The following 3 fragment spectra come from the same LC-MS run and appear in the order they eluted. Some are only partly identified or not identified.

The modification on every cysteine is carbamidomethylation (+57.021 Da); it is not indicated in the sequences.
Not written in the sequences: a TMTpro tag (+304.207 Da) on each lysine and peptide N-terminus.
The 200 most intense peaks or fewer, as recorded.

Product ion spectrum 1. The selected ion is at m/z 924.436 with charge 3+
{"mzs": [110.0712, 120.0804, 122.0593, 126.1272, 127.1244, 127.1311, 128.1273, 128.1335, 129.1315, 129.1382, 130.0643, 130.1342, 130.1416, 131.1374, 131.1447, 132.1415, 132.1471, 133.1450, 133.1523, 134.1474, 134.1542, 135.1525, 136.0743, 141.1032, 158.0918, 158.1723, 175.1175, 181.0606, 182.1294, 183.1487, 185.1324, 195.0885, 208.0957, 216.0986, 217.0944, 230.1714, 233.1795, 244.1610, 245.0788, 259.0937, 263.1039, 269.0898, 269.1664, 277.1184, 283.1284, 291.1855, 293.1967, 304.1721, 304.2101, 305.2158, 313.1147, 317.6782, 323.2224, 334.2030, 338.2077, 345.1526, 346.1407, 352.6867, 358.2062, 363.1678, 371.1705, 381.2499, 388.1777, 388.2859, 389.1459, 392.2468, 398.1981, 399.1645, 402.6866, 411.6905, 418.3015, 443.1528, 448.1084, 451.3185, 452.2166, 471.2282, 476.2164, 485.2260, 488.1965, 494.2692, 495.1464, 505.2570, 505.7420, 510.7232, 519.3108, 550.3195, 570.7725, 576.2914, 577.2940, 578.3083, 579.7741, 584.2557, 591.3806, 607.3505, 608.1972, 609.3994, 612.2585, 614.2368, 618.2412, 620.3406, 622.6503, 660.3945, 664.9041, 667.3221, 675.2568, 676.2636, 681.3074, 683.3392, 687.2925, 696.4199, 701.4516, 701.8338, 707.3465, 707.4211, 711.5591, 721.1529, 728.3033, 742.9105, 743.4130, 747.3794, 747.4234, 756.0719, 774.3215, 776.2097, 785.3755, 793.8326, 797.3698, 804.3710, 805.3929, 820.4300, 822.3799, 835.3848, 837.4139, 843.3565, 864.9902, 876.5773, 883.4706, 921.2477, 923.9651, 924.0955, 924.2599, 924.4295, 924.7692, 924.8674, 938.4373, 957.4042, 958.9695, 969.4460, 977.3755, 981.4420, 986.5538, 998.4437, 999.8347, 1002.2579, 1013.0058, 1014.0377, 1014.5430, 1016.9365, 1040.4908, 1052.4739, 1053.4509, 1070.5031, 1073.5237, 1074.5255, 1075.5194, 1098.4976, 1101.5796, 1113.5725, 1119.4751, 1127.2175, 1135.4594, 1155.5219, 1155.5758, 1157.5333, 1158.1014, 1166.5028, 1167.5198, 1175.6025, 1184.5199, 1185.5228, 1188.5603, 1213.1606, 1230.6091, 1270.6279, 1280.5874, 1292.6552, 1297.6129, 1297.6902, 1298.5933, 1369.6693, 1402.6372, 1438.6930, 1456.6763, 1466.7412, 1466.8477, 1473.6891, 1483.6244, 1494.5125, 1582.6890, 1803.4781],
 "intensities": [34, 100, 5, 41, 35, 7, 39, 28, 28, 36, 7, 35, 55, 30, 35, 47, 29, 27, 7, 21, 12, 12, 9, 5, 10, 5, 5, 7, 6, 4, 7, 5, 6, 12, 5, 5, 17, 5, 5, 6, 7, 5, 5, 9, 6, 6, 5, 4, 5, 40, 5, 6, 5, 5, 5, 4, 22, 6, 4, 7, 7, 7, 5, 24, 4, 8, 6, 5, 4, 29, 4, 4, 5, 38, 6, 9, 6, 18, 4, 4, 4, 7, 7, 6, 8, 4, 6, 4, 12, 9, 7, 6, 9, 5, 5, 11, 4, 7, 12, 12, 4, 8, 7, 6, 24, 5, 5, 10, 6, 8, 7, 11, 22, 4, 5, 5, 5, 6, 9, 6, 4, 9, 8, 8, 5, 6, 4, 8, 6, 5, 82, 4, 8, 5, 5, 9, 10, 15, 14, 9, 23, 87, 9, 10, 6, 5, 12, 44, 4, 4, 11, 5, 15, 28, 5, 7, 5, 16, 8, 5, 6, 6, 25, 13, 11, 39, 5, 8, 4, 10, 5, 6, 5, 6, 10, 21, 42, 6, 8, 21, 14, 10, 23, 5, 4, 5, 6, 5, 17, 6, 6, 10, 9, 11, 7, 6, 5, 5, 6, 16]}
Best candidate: SGEEDFESLASQFS(-18.01)DCSSAK (40%); alternatively SGEEDFESLASQFSD(-18.01)CSSAK (40%)
Neutral mass: 2770.286 Da
Assignments, assuming the first:
m/z 451.3185: y1
m/z 609.3994: y3
m/z 696.4199: y4
m/z 1040.4908: y7
m/z 1402.6372: y10
m/z 701.8338: y10(2+)
m/z 1473.6891: y11
m/z 837.4139: y13(2+)
m/z 392.2468: b1
m/z 578.3083: b3
m/z 707.3465: b4
m/z 822.3799: b5
m/z 969.4460: b6
m/z 1098.4976: b7
m/z 1185.5228: b8
m/z 1298.5933: b9
m/z 1369.6693: b10
m/z 1456.6763: b11
m/z 591.3806: y3-H2O
m/z 1297.6129: y9-H2O
m/z 785.3755: y12-NH3(2+)
m/z 804.3710: b5-H2O
m/z 1167.5198: b8-H2O
m/z 1280.5874: b9-H2O
m/z 1438.6930: b11-H2O
m/z 550.3195: a3
m/z 1070.5031: a7
m/z 1157.5333: a8
m/z 345.1526: int(QFS(-18.01))
m/z 363.1678: int(SQF)
m/z 120.0804: F immonium
m/z 305.2158: tag ion
m/z 126.1272: tag reporter
m/z 127.1244: tag reporter
m/z 127.1311: tag reporter
m/z 128.1273: tag reporter
m/z 128.1335: tag reporter
m/z 129.1315: tag reporter
m/z 129.1382: tag reporter
m/z 130.1342: tag reporter
m/z 130.1416: tag reporter
m/z 131.1374: tag reporter
m/z 131.1447: tag reporter
m/z 132.1415: tag reporter
m/z 132.1471: tag reporter
m/z 133.1450: tag reporter
m/z 133.1523: tag reporter
m/z 134.1474: tag reporter
m/z 134.1542: tag reporter
m/z 135.1525: tag reporter

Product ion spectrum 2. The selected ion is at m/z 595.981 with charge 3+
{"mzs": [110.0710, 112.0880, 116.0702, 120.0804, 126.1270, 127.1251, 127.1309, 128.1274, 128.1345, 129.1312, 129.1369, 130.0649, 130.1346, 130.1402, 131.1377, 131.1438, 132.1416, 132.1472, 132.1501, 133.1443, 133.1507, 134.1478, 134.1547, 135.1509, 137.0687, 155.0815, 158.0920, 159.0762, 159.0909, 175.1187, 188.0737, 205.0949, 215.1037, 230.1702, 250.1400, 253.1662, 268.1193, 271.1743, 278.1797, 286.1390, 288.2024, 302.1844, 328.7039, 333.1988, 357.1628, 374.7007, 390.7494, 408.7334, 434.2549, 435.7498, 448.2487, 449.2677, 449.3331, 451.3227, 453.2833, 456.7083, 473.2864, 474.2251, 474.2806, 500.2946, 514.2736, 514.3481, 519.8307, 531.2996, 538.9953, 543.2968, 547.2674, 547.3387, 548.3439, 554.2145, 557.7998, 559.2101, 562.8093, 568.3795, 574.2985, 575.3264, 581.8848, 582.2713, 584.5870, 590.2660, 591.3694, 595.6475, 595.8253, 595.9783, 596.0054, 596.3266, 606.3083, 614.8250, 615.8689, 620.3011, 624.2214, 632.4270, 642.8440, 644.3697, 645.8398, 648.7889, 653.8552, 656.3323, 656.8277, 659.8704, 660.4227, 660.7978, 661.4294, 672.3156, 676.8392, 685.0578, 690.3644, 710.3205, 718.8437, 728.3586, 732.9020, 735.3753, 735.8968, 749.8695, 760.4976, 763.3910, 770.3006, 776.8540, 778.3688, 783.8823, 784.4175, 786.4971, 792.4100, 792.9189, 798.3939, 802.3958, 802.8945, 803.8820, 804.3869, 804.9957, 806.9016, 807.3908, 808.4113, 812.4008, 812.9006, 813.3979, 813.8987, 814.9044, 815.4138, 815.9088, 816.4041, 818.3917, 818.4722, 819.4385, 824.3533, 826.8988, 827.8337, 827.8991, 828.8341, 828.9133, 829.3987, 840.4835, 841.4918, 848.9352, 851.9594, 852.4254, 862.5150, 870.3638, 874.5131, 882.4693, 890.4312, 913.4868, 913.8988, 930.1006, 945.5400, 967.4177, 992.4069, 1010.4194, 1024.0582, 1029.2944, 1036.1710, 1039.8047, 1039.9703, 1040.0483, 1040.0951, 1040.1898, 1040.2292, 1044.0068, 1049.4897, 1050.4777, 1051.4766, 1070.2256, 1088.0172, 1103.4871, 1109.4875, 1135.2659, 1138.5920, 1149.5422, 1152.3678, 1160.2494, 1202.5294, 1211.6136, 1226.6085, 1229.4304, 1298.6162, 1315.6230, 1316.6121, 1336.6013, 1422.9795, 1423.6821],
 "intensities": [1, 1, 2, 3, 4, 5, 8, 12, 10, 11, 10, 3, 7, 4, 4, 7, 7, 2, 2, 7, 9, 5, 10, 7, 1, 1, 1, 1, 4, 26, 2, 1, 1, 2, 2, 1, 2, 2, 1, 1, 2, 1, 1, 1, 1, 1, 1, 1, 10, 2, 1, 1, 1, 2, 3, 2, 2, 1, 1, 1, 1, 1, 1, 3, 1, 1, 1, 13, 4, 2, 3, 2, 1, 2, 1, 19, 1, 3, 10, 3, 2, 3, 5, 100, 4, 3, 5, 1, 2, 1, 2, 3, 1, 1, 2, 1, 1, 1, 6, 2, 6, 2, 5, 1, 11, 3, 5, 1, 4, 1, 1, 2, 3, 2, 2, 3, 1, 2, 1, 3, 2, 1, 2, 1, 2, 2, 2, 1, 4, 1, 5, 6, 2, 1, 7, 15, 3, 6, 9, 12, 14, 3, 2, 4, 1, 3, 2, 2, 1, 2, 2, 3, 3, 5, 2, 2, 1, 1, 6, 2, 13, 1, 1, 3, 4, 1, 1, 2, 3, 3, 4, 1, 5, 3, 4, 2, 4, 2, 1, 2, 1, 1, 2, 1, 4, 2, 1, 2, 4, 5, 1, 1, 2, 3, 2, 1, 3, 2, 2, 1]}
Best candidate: ELIVDAEDTWIR with a sodium ion in place of a proton (+21.982 Da) (unlocalised) (90%)
Neutral mass: 1784.921 Da
Assignments:
m/z 175.1187: y1
m/z 288.2024: y2
m/z 474.2806: y3
m/z 575.3264: y4
m/z 690.3644: y5
m/z 456.7083: y7(2+)
m/z 620.3011: y10(2+)
m/z 676.8392: y11(2+)
m/z 434.2549: b1
m/z 547.3387: b2
m/z 660.4227: b3
m/z 874.5131: b5
m/z 945.5400: b6
m/z 1211.6136: b8
m/z 158.0920: y1-NH3
m/z 271.1743: y2-NH3
m/z 824.3533: y6-NH3
m/z 1010.4194: y8-NH3
m/z 1109.4875: y9-NH3
m/z 632.4270: a3
m/z 595.9783: prec(3+)
m/z 286.1390: int(VDA)
m/z 112.0880: R-NH3 immonium
m/z 159.0909: W immonium
m/z 126.1270: tag reporter
m/z 127.1251: tag reporter
m/z 127.1309: tag reporter
m/z 128.1274: tag reporter
m/z 128.1345: tag reporter
m/z 129.1312: tag reporter
m/z 129.1369: tag reporter
m/z 130.1346: tag reporter
m/z 130.1402: tag reporter
m/z 131.1377: tag reporter
m/z 131.1438: tag reporter
m/z 132.1416: tag reporter
m/z 132.1472: tag reporter
m/z 132.1501: tag reporter
m/z 133.1443: tag reporter
m/z 133.1507: tag reporter
m/z 134.1478: tag reporter
m/z 134.1547: tag reporter
m/z 135.1509: tag reporter
m/z 548.3439: b2 isotope

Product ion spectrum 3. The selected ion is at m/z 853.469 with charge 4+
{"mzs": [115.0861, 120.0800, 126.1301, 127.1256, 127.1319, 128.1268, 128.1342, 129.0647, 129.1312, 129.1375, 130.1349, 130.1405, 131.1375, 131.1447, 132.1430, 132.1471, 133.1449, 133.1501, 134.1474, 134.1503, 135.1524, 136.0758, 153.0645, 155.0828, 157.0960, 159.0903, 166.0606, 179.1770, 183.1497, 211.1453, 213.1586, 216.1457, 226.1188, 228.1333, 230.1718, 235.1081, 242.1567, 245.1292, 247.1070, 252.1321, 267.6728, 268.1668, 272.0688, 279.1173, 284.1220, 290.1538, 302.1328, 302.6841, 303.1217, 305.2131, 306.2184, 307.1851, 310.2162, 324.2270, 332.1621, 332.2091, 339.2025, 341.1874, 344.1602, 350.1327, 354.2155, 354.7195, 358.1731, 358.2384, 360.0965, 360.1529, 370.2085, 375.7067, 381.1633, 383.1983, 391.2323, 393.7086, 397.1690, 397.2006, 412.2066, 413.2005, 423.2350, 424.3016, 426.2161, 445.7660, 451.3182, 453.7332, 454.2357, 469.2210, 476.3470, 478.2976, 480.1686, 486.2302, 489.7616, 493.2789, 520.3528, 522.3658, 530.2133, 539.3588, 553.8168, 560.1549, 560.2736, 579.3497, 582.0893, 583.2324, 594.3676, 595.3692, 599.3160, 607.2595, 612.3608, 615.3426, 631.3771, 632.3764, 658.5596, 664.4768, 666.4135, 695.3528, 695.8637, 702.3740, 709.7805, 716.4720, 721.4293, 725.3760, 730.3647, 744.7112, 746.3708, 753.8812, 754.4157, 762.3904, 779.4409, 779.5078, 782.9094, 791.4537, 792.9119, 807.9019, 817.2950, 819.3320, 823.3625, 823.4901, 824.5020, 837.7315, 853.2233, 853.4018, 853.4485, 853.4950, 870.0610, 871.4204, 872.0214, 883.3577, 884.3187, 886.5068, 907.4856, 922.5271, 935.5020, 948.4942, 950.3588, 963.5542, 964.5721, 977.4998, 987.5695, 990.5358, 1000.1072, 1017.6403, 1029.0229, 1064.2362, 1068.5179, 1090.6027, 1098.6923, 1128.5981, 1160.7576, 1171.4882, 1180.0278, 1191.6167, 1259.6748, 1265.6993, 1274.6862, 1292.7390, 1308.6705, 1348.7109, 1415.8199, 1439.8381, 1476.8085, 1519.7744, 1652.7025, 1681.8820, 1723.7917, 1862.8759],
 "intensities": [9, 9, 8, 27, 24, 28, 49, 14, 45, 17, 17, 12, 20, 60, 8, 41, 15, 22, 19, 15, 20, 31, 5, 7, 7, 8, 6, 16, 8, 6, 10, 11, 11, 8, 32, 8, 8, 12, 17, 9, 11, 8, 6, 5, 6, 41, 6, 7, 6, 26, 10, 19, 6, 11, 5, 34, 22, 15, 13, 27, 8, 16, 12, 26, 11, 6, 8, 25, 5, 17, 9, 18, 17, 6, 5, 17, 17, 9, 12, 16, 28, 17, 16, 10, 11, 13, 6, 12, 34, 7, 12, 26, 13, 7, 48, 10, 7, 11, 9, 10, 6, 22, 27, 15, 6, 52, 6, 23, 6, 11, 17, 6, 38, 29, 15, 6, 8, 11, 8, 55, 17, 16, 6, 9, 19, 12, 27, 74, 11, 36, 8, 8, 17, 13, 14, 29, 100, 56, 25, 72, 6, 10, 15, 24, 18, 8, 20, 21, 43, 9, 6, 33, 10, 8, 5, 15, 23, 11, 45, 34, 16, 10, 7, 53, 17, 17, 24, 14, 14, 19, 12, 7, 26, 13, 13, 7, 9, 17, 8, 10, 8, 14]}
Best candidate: FYYQALSVAPQIGMPFNQLGTLAGSK selected as M+1 (55%)
Neutral mass: 3409.847 Da (M+1 peak)
Assignments:
m/z 451.3182: y1
m/z 595.3692: y3
m/z 666.4135: y4
m/z 779.5078: y5
m/z 1292.7390: y10
m/z 1439.8381: y11
m/z 615.3426: b2
m/z 977.4998: b5
m/z 1090.6027: b6
m/z 1259.6748: b8-NH3
m/z 853.2233: prec(4+)
m/z 120.0800: F immonium
m/z 136.0758: Y immonium
m/z 305.2131: tag ion
m/z 126.1301: tag reporter
m/z 127.1256: tag reporter
m/z 127.1319: tag reporter
m/z 128.1268: tag reporter
m/z 128.1342: tag reporter
m/z 129.1312: tag reporter
m/z 129.1375: tag reporter
m/z 130.1349: tag reporter
m/z 130.1405: tag reporter
m/z 131.1375: tag reporter
m/z 131.1447: tag reporter
m/z 132.1430: tag reporter
m/z 132.1471: tag reporter
m/z 133.1449: tag reporter
m/z 133.1501: tag reporter
m/z 134.1474: tag reporter
m/z 134.1503: tag reporter
m/z 135.1524: tag reporter
m/z 306.2184: tag ion isotope

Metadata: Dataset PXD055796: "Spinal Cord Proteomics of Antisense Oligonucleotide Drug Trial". Derived from Homo sapiens. Enzymatic digestion was performed using trypsin. The peptide ions were fragmented by HCD; the mass spectrometer was Orbitrap Astral.